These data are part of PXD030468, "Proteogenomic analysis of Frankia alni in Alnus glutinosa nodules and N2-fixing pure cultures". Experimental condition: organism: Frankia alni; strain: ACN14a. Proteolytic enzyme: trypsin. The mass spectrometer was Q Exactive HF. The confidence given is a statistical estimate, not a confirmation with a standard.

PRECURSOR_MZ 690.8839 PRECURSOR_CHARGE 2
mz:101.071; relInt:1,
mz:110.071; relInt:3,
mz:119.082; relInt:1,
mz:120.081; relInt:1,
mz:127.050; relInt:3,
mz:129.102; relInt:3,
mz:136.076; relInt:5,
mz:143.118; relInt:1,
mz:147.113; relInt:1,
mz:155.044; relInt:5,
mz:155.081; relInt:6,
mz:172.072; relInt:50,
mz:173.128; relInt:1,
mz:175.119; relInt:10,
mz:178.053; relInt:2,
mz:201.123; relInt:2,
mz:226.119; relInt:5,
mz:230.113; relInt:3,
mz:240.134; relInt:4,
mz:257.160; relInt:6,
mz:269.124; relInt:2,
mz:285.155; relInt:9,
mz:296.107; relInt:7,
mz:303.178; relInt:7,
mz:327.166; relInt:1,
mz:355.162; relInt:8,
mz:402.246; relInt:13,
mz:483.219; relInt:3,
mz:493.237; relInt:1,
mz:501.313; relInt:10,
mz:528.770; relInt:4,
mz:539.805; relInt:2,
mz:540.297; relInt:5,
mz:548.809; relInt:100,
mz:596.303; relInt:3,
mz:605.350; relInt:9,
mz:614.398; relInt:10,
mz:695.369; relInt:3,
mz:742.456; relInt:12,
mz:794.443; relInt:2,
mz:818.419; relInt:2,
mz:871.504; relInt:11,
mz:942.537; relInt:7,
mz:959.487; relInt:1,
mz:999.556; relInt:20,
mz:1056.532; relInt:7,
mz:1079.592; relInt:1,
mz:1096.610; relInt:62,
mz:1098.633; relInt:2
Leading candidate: unidentified